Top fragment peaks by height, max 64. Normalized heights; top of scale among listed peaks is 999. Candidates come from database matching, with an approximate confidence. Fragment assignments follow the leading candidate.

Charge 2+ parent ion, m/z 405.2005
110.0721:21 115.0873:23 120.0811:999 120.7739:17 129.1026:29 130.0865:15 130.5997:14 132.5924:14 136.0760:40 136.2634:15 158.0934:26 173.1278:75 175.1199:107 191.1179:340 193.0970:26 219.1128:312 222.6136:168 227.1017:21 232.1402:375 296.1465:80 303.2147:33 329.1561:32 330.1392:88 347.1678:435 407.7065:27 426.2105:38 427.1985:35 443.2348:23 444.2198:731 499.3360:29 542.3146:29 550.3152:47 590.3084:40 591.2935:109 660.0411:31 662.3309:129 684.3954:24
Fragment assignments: 175.1199: y1, 232.1402: y2, 347.1678: y3, 444.2198: y4, 222.6136: y4²⁺, 591.2935: y5, 296.1465: y5²⁺, 662.3309: y6, 219.1128: b2, 158.0934: y1-NH3, 329.1561: y3-H2O, 330.1392: y3-NH3, 426.2105: y4-H2O, 191.1179: a2, 120.0811: imm(F)
Top hit: FAFPN(deam)GR (99%)
Formula: C38H52N10O10
Calculated mass: 808.3868 Da
Precursor error: -0.4 ppm
Intensity explained: 86%
Backbone bonds with an ion: 6 of 6
Observed mass: 808.386 Da

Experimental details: The sample is from Homo sapiens. Protein cleavage by trypsin. The peptide ions were fragmented by HCD.